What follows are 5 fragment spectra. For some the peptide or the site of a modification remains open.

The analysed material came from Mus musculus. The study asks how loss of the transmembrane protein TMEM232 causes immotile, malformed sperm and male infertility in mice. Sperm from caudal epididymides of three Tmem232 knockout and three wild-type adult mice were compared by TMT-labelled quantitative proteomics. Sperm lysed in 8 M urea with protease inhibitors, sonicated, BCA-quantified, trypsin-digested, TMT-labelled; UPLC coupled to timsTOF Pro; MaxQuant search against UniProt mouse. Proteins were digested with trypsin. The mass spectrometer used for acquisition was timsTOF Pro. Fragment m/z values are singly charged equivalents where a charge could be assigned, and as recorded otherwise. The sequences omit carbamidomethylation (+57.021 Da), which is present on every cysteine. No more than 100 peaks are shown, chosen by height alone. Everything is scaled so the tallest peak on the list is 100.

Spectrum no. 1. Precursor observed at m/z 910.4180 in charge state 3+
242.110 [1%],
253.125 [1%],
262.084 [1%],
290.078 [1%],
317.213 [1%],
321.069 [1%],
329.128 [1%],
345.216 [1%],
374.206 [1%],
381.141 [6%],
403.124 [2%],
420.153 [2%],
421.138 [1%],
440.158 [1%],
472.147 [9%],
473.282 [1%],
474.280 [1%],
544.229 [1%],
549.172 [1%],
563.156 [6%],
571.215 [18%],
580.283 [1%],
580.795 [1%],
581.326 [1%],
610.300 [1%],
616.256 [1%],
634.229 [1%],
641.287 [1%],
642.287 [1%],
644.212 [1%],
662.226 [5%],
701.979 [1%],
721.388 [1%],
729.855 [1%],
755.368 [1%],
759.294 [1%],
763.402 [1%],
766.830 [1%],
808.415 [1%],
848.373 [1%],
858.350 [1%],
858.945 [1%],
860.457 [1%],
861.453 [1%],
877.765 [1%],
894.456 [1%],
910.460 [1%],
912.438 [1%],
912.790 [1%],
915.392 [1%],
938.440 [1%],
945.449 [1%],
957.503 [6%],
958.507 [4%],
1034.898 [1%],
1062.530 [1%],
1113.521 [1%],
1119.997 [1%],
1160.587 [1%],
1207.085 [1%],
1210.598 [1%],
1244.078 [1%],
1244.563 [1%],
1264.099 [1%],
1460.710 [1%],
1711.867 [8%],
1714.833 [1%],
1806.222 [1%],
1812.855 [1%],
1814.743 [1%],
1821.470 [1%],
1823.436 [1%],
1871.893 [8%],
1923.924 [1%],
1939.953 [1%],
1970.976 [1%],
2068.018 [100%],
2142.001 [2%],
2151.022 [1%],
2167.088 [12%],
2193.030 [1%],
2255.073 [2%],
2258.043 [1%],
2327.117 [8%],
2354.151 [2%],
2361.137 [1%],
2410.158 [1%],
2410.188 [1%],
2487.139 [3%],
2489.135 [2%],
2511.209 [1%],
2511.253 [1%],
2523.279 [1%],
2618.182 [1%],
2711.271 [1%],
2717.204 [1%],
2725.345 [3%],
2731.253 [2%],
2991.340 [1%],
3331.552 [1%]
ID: (+42.01)-AECCVPVCPRPMCIPPPYADLGK (strong)
Modifications: acetylation on the N-terminus
Explained intensity: 65%
Taxon: Mus musculus
Annotation: EC-CO internal 262.08, EC internal 290.08, CC internal 321.07, b3 403.12, b4 563.16, a5 634.23, PRPMC internal 642.29, b5-H2O 644.21, b5 662.23, y13 2+ 729.86, PRPMCI internal 755.37, y7 763.40, b7 858.35, y8 860.46, y9 957.50, y9 M+1 958.51, y21 2+ 1244.08, y15 1711.87, y16 1871.89, y17 1970.98, y18 2068.02, y19 2167.09, y20 2327.12, y21 2487.14

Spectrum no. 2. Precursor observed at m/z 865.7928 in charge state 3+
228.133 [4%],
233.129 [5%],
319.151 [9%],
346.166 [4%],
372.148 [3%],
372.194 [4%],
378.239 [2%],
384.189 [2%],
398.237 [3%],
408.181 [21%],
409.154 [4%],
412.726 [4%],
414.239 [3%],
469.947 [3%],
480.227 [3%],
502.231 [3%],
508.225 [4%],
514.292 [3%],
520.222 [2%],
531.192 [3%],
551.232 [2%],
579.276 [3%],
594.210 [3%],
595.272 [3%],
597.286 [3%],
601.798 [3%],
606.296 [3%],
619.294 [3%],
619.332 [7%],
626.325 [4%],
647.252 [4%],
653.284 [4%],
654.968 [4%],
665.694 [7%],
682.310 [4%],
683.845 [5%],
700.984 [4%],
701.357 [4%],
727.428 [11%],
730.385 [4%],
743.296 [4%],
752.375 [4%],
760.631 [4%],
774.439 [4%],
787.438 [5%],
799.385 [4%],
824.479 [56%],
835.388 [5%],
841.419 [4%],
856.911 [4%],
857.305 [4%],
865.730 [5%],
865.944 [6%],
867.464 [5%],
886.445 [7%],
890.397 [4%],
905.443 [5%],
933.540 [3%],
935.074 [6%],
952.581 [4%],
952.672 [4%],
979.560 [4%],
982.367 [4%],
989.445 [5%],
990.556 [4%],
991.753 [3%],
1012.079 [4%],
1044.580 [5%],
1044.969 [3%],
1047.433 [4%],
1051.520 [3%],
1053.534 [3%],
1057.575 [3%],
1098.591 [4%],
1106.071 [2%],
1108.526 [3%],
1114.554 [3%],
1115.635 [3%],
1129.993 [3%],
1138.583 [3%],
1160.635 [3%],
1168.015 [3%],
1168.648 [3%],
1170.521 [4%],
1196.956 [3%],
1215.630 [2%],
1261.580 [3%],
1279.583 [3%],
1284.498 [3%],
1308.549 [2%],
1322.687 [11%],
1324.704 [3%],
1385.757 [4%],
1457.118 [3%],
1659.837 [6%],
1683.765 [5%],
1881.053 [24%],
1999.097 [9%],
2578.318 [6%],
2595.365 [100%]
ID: TCFVAHPPIITENYKPPWVGLR (strong)
Modifications: only the fixed ones
Explained intensity: 38%
Taxon: Mus musculus
Annotation: b3 409.15, a4 480.23, b4 508.23, b11 2+ 619.33, b12 2+ 683.85, y6 727.43, y12 2+ 730.39, y7 824.48, b15 2+ 886.45, y8 952.58, y18 2+ 1044.58, y9-NH3 1098.59, y9 1115.64, y17-H2O 1999.10, prec 2595.37

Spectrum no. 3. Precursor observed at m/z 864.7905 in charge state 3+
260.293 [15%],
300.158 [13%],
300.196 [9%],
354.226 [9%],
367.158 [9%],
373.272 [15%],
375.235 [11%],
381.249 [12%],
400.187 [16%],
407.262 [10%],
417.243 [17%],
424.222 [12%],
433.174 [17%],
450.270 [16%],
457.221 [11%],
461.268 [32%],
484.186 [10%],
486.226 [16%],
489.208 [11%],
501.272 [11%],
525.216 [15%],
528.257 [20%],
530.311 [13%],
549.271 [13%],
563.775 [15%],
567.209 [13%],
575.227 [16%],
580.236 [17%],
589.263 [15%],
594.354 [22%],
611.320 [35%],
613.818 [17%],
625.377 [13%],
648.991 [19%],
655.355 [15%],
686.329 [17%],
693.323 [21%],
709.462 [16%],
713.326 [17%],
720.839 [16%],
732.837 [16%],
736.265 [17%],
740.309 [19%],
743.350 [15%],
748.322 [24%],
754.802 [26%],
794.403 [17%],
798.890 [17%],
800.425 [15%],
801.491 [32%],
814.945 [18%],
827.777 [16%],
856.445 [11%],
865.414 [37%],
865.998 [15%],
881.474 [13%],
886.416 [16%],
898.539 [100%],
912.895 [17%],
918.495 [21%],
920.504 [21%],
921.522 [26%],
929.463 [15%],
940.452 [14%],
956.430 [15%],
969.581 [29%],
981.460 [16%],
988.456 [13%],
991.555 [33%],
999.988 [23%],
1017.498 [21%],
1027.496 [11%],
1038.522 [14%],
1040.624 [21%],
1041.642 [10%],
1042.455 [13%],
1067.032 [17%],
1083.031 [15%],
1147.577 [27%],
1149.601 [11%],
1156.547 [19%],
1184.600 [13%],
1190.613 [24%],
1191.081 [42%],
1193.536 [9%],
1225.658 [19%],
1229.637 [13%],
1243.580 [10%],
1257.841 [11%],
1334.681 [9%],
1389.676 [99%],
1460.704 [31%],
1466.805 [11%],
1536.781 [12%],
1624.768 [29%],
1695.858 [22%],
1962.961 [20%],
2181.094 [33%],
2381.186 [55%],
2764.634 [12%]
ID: not identified

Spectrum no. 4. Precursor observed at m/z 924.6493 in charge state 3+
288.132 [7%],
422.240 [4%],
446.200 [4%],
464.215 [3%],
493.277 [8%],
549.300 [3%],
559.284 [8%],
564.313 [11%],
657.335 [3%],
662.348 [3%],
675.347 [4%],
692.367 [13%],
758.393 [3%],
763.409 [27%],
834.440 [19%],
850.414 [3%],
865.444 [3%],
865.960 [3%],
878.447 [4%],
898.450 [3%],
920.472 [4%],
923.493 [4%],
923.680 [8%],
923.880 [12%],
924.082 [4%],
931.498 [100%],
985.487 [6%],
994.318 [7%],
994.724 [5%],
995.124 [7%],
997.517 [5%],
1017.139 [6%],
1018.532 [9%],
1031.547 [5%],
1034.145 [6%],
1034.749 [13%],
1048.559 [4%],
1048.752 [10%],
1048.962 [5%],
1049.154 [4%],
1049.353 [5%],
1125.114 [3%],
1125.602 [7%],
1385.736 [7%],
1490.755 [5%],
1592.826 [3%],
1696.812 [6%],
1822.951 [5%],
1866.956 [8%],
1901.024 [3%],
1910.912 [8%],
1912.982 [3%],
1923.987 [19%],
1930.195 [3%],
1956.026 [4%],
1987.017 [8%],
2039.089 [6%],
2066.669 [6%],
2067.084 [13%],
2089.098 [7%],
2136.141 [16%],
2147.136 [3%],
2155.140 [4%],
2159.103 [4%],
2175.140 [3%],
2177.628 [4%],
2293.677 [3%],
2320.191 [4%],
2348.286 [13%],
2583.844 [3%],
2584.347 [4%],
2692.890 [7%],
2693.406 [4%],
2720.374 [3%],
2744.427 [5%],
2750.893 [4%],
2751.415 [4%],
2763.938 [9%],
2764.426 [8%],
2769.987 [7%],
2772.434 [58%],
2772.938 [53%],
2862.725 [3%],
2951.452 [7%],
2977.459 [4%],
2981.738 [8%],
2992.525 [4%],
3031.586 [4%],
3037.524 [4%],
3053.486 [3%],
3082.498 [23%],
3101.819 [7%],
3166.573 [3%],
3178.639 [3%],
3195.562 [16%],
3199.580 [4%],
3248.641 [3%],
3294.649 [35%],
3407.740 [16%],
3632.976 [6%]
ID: none found

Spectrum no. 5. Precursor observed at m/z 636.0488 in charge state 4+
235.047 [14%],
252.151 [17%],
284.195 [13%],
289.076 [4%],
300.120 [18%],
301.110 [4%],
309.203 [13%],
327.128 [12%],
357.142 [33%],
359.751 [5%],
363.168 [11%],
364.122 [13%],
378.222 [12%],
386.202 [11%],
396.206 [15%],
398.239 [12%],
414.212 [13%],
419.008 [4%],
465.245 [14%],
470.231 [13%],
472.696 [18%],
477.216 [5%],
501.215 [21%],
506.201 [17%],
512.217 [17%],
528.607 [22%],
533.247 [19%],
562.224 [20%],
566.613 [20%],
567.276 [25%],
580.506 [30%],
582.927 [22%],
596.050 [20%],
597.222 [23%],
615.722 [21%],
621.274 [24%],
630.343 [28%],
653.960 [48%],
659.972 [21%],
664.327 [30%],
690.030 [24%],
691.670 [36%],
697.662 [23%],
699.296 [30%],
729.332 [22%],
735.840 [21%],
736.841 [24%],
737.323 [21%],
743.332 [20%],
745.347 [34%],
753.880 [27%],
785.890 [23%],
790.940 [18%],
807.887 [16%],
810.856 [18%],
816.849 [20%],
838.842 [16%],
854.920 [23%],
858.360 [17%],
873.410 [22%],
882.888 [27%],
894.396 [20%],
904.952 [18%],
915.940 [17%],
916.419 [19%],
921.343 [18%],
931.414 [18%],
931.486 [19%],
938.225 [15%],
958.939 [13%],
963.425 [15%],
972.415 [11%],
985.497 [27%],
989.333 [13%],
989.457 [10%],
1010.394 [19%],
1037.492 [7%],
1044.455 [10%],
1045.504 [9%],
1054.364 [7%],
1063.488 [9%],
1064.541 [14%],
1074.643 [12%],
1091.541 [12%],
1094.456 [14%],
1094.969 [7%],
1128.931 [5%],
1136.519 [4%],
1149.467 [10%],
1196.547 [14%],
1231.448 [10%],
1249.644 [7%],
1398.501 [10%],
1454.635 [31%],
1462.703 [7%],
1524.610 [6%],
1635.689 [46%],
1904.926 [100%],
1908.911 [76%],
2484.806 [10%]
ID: no reliable match